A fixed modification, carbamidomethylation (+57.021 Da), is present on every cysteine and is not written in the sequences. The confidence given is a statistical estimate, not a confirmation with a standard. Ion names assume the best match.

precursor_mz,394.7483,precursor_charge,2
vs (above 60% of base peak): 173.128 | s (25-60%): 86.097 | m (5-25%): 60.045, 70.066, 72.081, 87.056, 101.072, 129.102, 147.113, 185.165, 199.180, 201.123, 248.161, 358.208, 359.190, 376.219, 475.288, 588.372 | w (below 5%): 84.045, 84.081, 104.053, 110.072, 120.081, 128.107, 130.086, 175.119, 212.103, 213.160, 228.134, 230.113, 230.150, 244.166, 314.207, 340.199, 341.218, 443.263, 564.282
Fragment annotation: 147.113: y1+ +K; 248.161: y2+ +T; 376.219: y3+ +Q; 475.288: y4+ +V; 588.372: y5+ +L; 201.123: b2+ +SL; 314.207: b3+ +L; 129.102: y1-H2O+; 130.086: y1-NH3+; 230.150: y2-H2O+; 358.208: y3-H2O+; 359.190: y3-NH3+; 60.045: a1+; 173.128: a2+; 185.165: internal LV-CO; 212.103: internal QT-H2O; 213.160: internal LV; 228.134: internal VQ; 230.113: internal QT; 341.218: internal LVQ; 72.081: V immonium; 84.045: Q-NH3 immonium; 84.081: K-NH3 immonium; 86.097: L/I immonium; 101.072: Q immonium
Candidates:
1) SLLVQTK, 0.99
PTMs: none; Chemical formula: C35H65N9O11; Bond coverage: 5 of 6; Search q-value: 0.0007; Stretches of unproven order: S1-L2

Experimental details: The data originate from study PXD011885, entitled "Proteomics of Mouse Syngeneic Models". Sample origin: Mus musculus. Conditions of this sample: strain: 4T1; tumor type: breast cancer; extract: membrane-enriched fraction. Protease used: trypsin. Setup: Q Exactive, HCD.